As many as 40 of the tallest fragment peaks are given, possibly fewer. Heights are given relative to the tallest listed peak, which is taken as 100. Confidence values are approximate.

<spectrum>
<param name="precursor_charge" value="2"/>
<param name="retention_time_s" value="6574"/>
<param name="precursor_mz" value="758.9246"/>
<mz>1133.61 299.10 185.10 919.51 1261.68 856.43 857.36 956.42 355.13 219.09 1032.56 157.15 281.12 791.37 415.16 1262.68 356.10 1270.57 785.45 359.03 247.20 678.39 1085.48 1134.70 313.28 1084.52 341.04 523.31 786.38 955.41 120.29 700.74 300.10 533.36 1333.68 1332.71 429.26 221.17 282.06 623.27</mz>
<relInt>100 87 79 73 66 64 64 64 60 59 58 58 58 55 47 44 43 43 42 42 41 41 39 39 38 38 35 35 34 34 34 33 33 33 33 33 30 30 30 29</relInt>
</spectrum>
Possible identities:
  LAAGATLQLVDSVMK, 99%
Calculated monoisotopic mass: 1515.8331 Da
Precursor mass error: +1.0 ppm
From protein: Polyamine deacetylase HDAC10 (hdac10, F1QCV2)
Position in protein: 107-121
Precursor neutral mass: 1515.835 Da
Stretches of unproven order: L1-A2, V10-K15
Matched peaks: 1133.61: y10, 185.10: b2, 919.51: y8, 1261.68: y12, 1032.56: y9, 157.15: a2, 791.37: y7, 1262.68: y12 M+1, 678.39: y6, 1134.70: y10 M+1, 313.28: b4, 1333.68: y13 M+1, 1332.71: y13, 623.27: y12-NH3²⁺

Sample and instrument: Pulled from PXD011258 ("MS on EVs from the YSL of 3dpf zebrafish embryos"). The sample derives from Danio rerio. Sample conditions: material: extracellular vesicles. Protease: trypsin. The spectra come from LTQ Orbitrap, and fragmentation was by HCD. Fragment tolerance: 0.5 m/z.